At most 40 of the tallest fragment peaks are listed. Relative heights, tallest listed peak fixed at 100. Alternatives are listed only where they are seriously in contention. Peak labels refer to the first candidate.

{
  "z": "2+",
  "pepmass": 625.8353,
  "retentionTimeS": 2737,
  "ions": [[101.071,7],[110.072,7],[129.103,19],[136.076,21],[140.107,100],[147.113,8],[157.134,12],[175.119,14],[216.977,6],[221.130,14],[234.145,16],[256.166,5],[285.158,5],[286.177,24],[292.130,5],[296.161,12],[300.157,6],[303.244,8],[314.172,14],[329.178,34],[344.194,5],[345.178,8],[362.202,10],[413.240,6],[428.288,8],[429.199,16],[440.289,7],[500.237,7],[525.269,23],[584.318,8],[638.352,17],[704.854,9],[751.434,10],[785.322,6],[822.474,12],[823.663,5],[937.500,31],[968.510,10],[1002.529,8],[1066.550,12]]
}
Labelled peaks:
y8: 937.500
a2: 286.177
y4: 525.269
imm Y: 136.076
y1-H2O: 129.103
y5: 638.352
b3: 429.199
y2: 234.145
b2: 314.172
y7: 822.474
b2-H2O: 296.161
a1: 157.134
y9: 1066.550
y6: 751.434
y3: 362.202
y1: 147.113
y3-NH3: 345.178
imm Q: 101.071
b4: 500.237
internal-DALL: 413.240
internal-DAL: 300.157
y3-H2O: 344.194
internal-YQ: 292.130
Candidate peptides:
* K[+56.0262]EDALLYQSK (80%)
* [+56.0262]-KEDALLYQSK (5%)
From protein: Emerin (EMD, P50402); Species: Homo sapiens; Neutral mass: 1249.656 Da

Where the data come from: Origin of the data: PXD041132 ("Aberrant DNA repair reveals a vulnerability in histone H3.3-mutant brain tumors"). Origin (species): Homo sapiens. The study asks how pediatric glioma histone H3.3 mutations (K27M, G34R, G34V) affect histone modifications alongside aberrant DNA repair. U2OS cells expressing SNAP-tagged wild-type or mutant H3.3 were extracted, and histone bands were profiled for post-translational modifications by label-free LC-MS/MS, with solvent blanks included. Conditions of this sample: strain: U2OS; material: cells (histone gel bands from total extract). Enzyme used for proteolysis: trypsin. Fragment spectra were generated by HCD and measured on Q Exactive HF.